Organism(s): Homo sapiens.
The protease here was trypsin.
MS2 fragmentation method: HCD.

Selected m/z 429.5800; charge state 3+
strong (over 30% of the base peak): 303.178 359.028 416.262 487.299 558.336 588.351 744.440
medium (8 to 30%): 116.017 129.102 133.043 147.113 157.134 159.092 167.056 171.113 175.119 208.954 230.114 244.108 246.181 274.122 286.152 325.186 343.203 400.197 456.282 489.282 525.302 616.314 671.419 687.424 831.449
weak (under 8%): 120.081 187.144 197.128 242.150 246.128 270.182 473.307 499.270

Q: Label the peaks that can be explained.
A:
m/z 487.299: y4
m/z 558.336: y5
m/z 416.262: y3
m/z 303.178: y2
m/z 286.152: y2-NH3
m/z 133.043: imm C(cam)
m/z 616.314: b5
m/z 175.119: y1
m/z 325.186: b3-H2O
m/z 671.419: y6
m/z 456.282: b4
m/z 230.114: internal-TQ
m/z 831.449: y7
m/z 274.122: internal-LC(+57.02)
m/z 246.128: internal-LC(+57.02)-CO
m/z 187.144: a2
m/z 242.150: internal-QL
m/z 197.128: b2-H2O

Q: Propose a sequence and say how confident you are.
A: ITQLC(+57.02)LAAIQR
Probability: 0.99